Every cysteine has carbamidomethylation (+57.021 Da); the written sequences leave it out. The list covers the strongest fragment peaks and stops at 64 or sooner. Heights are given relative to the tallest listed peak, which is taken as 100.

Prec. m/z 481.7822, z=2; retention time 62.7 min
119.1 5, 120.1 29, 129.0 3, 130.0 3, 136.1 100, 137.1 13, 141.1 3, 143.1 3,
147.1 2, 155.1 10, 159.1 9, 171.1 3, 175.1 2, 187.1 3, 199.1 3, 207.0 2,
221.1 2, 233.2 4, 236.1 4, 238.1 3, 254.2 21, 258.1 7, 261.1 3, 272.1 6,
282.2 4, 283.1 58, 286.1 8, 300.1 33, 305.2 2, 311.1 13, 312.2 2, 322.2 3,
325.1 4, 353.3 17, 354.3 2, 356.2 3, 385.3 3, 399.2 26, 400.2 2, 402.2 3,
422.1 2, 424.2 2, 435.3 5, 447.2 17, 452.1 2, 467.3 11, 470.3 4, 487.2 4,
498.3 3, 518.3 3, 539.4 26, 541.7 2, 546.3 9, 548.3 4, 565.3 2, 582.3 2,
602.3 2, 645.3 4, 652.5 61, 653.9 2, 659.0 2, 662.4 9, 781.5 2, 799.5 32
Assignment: YFLWVVK[Label:13C(6)15N(2)]
Conf.: 99%
Other candidates: none found
Mods: a heavy SILAC label on K7
Calculated monoisotopic mass: 961.5517 Da
Mass error: -1.9 ppm
Explained intensity: 44%
Backbone bonds with an ion: 6 of 6
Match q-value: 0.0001
Neutral mass: 961.550 Da
Residues whose order the peaks leave open: none
Fragment assignments:
119.1 5 none, 120.1 29 F immonium, 129.0 3 none, 130.0 3 none, 136.1 100 none, 137.1 13 none, 141.1 3 none, 143.1 3 none,
147.1 2 none, 155.1 10 y1, 159.1 9 W immonium, 171.1 3 none, 175.1 2 none, 187.1 3 none, 199.1 3 none, 207.0 2 none,
221.1 2 none, 233.2 4 none, 236.1 4 none, 238.1 3 none, 254.2 21 y2, 258.1 7 none, 261.1 3 none, 272.1 6 none,
282.2 4 none, 283.1 58 a2, 286.1 8 none, 300.1 33 none, 305.2 2 none, 311.1 13 b2, 312.2 2 none, 322.2 3 none,
325.1 4 none, 353.3 17 y3, 354.3 2 y3+i, 356.2 3 none, 385.3 3 none, 399.2 26 none, 400.2 2 none, 402.2 3 none,
422.1 2 none, 424.2 2 b3, 435.3 5 none, 447.2 17 none, 452.1 2 none, 467.3 11 none, 470.3 4 none, 487.2 4 none,
498.3 3 none, 518.3 3 none, 539.4 26 y4, 541.7 2 none, 546.3 9 none, 548.3 4 none, 565.3 2 none, 582.3 2 none,
602.3 2 none, 645.3 4 none, 652.5 61 y5, 653.9 2 none, 659.0 2 none, 662.4 9 none, 781.5 2 none, 799.5 32 y6

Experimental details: Origin (species): Homo sapiens. Protease used: trypsin. Setup: Orbitrap Ascend, HCD. Expect fragment mass errors of up to 0.5 m/z.